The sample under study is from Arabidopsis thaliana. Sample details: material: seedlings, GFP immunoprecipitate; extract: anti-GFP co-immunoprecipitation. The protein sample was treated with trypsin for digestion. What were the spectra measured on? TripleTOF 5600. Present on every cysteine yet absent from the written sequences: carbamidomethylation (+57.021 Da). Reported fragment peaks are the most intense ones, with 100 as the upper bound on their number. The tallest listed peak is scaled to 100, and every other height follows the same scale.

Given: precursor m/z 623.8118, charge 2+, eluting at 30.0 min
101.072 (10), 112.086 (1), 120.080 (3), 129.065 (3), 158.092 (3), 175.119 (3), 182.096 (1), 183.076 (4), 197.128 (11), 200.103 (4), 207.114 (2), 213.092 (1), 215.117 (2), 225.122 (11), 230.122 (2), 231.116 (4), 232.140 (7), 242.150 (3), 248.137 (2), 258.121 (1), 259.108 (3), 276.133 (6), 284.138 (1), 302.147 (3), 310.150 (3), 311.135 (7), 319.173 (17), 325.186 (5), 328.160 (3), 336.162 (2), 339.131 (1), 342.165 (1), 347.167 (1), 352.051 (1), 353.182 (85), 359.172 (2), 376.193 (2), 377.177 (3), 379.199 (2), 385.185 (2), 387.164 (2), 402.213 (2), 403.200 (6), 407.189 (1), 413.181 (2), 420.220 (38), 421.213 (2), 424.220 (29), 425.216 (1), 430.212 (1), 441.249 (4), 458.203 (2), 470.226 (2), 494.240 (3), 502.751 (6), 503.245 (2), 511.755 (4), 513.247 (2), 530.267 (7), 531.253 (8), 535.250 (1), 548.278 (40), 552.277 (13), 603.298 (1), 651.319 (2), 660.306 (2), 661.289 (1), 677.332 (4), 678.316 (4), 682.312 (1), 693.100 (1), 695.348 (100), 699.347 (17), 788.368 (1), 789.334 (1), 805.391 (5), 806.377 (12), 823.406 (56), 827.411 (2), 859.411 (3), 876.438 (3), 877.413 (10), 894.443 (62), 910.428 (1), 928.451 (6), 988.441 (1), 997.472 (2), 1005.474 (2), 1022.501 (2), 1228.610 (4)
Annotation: 175.12 -> y1; 232.14 -> y2; 319.17 -> y3; 420.22 -> y4; 548.28 -> y5; 695.35 -> y6; 823.41 -> y7; 894.44 -> y8; 1022.50 -> y9; 511.76 -> y9 2+; 225.12 -> b2; 353.18 -> b3; 424.22 -> b4; 552.28 -> b5; 699.35 -> b6; 827.41 -> b7; 928.45 -> b8; 158.09 -> y1-NH3; 302.15 -> y3-NH3; 402.21 -> y4-H2O; 530.27 -> y5-H2O; 531.25 -> y5-NH3; 677.33 -> y6-H2O; 678.32 -> y6-NH3; 805.39 -> y7-H2O; 806.38 -> y7-NH3; 876.44 -> y8-H2O; 877.41 -> y8-NH3; 1005.47 -> y9-NH3; 502.75 -> y9-H2O 2+; 503.25 -> y9-NH3 2+; 207.11 -> b2-H2O; 407.19 -> b4-NH3; 535.25 -> b5-NH3; 997.47 -> b9-H2O; 197.13 -> a2; 325.19 -> a3; 200.10 -> internal-QA; 242.15 -> internal-IQ; 248.14 -> internal-QF-CO; 276.13 -> internal-QF; 328.16 -> internal-QAQ; 441.25 -> internal-IQAQ; 101.07 -> immonium Q; 112.09 -> immonium R-NH3; 120.08 -> immonium F
Best hit: (-17.03)-QIQAQFQTSGR (confidence 0.99)
Mods: cyclisation to pyroglutamate on the N-terminus
Calculated monoisotopic mass: 1245.6102 Da
Precursor error: -0.9 ppm
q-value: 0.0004
Residues whose order the peaks leave open: Q1-I2